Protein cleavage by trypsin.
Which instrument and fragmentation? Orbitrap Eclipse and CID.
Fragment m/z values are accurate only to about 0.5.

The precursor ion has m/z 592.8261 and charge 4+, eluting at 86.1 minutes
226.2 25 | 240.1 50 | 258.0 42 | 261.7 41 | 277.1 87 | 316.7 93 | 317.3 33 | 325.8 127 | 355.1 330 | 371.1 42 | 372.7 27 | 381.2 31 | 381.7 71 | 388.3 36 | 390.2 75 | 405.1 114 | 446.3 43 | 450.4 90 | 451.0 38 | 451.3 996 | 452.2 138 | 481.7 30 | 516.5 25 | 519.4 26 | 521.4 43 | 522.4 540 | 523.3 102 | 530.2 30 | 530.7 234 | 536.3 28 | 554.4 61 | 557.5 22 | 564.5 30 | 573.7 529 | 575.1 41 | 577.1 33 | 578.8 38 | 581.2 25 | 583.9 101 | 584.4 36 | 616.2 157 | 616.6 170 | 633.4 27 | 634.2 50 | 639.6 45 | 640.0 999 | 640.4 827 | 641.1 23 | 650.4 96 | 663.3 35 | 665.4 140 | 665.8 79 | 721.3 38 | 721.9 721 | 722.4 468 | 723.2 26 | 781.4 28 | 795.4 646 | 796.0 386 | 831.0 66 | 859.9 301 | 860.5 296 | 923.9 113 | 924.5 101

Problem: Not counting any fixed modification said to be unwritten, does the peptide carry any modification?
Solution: The answer is yes: a TMTpro tag on the N-terminus and a TMTpro tag on K14.

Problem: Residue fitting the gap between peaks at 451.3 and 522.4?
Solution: Between the peaks lies a gap of 71.1, matching alanine (A), for which the residue mass is 71.0.

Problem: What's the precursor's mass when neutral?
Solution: 2367.275 Da, found by subtracting 1.00728 from the m/z and multiplying the difference by 4.

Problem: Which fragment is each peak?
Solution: 451.3 -> y1 | 522.4 -> y2 | 650.4 -> y3 | 325.8 -> y3^2 | 665.4 -> b8^2 | 721.9 -> b9^2 | 795.4 -> b10^2 | 859.9 -> b11^2 | 923.9 -> b12^2 | 405.1 -> a1 | 452.2 -> y1 isotope | 523.3 -> y2 isotope

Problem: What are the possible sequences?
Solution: [TMTpro]-QWTEHTLEIFEQAK[TMTpro]
Probability: 0.99